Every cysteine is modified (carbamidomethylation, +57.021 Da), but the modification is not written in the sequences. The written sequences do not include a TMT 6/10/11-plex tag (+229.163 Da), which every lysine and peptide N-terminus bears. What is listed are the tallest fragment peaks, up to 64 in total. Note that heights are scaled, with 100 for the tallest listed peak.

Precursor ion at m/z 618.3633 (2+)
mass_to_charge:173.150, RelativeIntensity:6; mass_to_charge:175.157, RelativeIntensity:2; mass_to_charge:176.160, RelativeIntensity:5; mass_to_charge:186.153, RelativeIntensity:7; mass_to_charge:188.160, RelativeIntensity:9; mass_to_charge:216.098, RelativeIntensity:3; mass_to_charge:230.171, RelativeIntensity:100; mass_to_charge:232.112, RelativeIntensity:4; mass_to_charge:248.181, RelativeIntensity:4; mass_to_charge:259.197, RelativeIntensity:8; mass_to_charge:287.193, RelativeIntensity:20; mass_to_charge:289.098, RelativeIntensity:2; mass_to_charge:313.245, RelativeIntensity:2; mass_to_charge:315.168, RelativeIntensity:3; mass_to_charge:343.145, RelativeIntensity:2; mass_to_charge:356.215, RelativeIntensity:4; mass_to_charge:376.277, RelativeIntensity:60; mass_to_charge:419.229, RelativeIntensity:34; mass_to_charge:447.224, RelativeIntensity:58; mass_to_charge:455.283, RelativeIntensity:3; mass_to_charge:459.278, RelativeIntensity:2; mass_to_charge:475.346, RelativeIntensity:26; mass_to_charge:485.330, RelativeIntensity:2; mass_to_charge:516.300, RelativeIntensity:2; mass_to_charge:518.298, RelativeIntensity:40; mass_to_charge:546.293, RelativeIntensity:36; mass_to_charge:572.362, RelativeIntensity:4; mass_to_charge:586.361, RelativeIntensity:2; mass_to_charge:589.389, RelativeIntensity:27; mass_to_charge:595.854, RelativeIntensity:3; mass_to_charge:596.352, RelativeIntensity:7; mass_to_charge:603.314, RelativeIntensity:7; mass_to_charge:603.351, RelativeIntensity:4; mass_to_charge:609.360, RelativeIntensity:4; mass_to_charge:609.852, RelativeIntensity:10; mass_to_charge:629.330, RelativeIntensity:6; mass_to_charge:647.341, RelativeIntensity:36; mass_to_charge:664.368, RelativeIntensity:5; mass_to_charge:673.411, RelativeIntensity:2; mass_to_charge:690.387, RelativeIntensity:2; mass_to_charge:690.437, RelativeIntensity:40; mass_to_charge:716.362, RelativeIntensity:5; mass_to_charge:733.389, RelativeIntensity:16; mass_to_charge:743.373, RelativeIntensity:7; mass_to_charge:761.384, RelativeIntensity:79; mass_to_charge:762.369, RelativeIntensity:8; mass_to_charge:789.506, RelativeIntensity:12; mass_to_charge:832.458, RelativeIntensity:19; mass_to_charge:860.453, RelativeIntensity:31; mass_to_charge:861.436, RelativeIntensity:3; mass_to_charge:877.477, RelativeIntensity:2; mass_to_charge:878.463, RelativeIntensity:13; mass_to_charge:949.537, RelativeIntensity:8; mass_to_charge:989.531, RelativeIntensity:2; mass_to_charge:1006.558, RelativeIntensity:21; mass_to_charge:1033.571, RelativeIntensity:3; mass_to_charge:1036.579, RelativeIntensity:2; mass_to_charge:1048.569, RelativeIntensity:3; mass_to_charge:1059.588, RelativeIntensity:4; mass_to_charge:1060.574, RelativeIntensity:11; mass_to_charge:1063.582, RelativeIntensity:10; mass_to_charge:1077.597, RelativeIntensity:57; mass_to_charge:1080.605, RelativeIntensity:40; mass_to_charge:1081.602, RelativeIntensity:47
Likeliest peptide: GCVTNVK
Estimated confidence: near certain, 99%
Formula: C47[13C]8H96N12[15N]2O15S
Bond coverage: 6 of 6
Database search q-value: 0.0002
Source protein: Cathepsin S (Ctss, Q02765)
Residues: 123-129
Taxon: Rattus norvegicus
Observed mass: 1234.712 Da
Stretches of unproven order: none
Fragment ions:
| m/z | ion |
|---|---|
| 230.171 | whole tag |
| 761.384 | b5 |
| 376.277 | y1 |
| 447.224 | b2 |
| 690.437 | y4 |
| 518.298 | a3 |
| 546.293 | b3 |
| 647.341 | b4 |
| 419.229 | a2 |
| 860.453 | b6 |
| 589.389 | y3 |
| 475.346 | y2 |
| 287.193 | b1 |
| 832.458 | a6 |
| 733.389 | a5 |
| 789.506 | y5 |
| 609.852 | parent-NH3++ |
| 259.197 | a1 |
| 949.537 | y6 |
| 743.373 | b5-H2O |
| 629.330 | b4-H2O |
| 609.360 | parent-H2O++ |
| 572.362 | y3-NH3 |
| 315.168 | internal VTN |
| 216.098 | internal TN |
| 673.411 | y4-NH3 |

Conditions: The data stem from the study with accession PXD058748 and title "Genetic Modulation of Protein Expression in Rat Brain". Organism(s): Rattus norvegicus. Proteolysis: trypsin. Acquisition: HCD on Orbitrap Fusion.